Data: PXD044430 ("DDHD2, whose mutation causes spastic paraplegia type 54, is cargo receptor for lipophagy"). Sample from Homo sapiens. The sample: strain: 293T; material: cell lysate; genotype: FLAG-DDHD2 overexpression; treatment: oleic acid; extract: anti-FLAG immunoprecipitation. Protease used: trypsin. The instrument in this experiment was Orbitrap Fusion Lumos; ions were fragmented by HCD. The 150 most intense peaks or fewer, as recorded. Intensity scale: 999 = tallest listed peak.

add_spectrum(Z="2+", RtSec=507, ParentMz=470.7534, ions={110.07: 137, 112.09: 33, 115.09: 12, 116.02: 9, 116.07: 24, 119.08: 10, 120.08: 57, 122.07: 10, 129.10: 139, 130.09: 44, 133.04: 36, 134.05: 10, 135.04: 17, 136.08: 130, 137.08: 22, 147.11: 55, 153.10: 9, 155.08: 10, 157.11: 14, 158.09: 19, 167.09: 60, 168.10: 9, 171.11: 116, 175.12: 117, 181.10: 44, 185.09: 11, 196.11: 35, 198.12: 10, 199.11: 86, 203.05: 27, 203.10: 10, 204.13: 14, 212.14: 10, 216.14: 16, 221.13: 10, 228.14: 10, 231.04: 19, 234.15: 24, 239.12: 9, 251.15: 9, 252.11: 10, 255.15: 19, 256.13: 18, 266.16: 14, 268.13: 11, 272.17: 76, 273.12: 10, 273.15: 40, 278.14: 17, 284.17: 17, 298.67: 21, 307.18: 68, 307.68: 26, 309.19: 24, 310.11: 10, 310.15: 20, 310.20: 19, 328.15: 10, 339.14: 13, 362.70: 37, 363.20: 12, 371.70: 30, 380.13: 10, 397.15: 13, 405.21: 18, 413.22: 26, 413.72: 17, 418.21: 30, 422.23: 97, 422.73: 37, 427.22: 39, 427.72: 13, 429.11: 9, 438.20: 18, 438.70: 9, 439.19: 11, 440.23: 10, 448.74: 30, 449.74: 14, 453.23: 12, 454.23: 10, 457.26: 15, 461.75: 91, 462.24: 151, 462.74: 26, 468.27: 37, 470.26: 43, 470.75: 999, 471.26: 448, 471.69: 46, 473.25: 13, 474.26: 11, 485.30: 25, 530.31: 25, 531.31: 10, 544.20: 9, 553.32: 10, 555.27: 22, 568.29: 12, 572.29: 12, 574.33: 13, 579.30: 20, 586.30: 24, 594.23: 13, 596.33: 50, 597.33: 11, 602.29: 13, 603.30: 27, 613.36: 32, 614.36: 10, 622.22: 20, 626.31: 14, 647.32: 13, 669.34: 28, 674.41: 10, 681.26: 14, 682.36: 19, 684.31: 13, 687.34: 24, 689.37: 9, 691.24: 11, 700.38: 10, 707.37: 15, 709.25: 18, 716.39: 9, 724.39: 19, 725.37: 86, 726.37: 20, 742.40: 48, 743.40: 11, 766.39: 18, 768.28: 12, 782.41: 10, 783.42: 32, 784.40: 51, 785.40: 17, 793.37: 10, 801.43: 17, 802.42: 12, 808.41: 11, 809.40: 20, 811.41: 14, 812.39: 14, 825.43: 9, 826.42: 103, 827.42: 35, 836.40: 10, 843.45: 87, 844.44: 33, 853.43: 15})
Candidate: PTEQGRPR (99%)
Monoisotopic mass: 939.4886 Da | Explained intensity: 59% | From protein: Triacylglycerol hydrolase DDHD2 (DDHD2, O94830) | Location: 185-192 | Neutral mass: 939.492 Da | Residues the ladder does not order: G5-R6
Fragment assignments:
y1 175.12
y2 272.17
y4 485.30
y5 613.36
y5^2+ 307.18
y6 742.40
y6^2+ 371.70
y7 843.45
y7^2+ 422.23
b2 199.11
b3 328.15
b6 669.34
b7 766.39
y1-18 157.11
y1-17 158.09
y2-17 255.15
y4-17 468.27
y5-17 596.33
y5-17^2+ 298.67
y6-18 724.39
y6-17 725.37
y6-18^2+ 362.70
y7-18 825.43
y7-17 826.42
y7-18^2+ 413.22
b2-18 181.10
b4-18 438.20
a2 171.11
precursor-18^2+ 461.75
precursor-17^2+ 462.24
precursor^2+ 470.75
Imm-R-17 112.09
y5^2+ isotope 307.68
y7-18^2+ isotope 413.72
y7^2+ isotope 422.73
precursor-17^2+ isotope 462.74
precursor^2+ isotope 471.26
y5-17 isotope 597.33
y5 isotope 614.36
y6-17 isotope 726.37
y6 isotope 743.40
y7-17 isotope 827.42
y7 isotope 844.44